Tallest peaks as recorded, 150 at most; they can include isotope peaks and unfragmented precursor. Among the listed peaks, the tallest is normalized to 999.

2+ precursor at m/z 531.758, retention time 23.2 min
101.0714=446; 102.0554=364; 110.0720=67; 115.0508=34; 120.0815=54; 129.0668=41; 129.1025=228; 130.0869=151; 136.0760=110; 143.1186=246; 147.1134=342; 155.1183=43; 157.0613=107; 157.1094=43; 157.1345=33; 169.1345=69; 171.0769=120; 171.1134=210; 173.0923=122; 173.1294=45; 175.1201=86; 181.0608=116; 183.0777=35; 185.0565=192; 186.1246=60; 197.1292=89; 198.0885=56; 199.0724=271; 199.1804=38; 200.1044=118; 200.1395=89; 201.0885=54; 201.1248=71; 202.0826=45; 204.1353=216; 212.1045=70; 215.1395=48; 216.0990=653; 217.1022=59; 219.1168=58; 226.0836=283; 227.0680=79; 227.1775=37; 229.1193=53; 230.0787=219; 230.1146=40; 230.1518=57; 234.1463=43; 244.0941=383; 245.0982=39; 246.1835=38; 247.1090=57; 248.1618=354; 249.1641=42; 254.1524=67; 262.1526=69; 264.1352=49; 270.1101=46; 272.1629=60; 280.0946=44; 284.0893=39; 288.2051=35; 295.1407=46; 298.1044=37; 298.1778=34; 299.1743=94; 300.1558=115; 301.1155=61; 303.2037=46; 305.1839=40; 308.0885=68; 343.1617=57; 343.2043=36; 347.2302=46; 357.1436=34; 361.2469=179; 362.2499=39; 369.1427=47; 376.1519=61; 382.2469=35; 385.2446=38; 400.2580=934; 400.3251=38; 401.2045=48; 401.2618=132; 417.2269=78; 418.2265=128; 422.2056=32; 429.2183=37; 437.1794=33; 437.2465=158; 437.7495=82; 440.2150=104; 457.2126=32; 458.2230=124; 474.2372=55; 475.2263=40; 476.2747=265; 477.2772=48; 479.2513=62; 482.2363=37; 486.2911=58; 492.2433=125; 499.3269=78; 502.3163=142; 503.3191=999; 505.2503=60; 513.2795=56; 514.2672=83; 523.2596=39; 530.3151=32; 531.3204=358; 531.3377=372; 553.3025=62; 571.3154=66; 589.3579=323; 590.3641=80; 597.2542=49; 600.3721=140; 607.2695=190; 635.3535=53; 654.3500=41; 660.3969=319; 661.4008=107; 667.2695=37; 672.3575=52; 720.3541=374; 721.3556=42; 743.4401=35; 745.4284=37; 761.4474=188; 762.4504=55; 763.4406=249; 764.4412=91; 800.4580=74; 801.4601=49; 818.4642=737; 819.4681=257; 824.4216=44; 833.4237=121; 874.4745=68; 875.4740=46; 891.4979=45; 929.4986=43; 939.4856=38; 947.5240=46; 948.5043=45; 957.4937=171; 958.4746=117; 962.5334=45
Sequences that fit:
#1 NDILDTESR - 0.90
Chemical formula: C42H71N13O19
Calculated mass: 1061.4989 Da
Share of listed intensity explained: 10%
Bond coverage: 6 of 8
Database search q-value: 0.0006
Protein's organism: Saccharomyces cerevisiae
Observed mass: 1061.501 Da
Residues whose order the peaks leave open: N1-D2, T6-E7
Assignments:
| m/z | ion |
|---|---|
| 175.1201 | y1 |
| 262.1526 | y2 |
| 492.2433 | y4 |
| 607.2695 | y5 |
| 720.3541 | y6 |
| 417.2269 | y7^2 |
| 230.0787 | b2 |
| 343.1617 | b3 |
| 157.1094 | y1-18 |
| 474.2372 | y4-18 |
| 202.0826 | a2 |
| 102.0554 | imm(E) |
| 721.3556 | y6 iso1 |
Looks chimeric with: NEGTALDITK (2+, m/z 531.28): y1 147.1134, b2 244.0941, y2 248.1618, b3 301.1155, y3 361.2469, y4 476.2747, y5 589.3579, y6 660.3969, y7 761.4474, y8 818.4642

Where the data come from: The sample originates from Saccharomyces cerevisiae. Conditions of this sample: material: mitochondria; genotype: wild type; method: Orbitrap Exploris 480, DDA positive mode. Proteins were proteolysed with trypsin. Fragmentation method: HCD.